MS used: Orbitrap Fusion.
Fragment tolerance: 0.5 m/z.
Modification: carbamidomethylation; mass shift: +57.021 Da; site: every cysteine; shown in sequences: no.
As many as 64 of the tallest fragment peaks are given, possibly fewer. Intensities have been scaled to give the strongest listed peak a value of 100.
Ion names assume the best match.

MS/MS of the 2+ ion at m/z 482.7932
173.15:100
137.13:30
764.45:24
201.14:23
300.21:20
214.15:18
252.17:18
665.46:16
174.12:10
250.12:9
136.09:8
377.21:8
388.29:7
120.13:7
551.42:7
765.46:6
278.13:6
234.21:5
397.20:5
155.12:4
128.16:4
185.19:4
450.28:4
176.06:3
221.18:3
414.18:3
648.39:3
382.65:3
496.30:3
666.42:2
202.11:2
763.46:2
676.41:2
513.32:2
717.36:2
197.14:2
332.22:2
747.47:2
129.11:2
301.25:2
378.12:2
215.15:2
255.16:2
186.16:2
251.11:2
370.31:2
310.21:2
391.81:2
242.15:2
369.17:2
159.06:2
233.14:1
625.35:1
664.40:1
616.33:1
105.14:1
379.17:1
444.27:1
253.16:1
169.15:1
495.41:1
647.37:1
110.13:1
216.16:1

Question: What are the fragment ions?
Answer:
173.15,a2
137.13,y1-H2O
764.45,y6
201.14,b2
300.21,b3
252.17,y2
665.46,y5
136.09,immonium Y
388.29,y3
551.42,y4
765.46,y6 iso1
234.21,y2-H2O
397.20,b4-NH3
155.12,y1
414.18,b4
648.39,y5-NH3
666.42,y5 iso1

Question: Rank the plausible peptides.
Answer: SIVNYK(+8.01)PK(+8.01) [confident, 99%]

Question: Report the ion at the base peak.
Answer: Peak at m/z 173.15, assigned a2: the first 2 residues (SI), charge 1+, minus CO.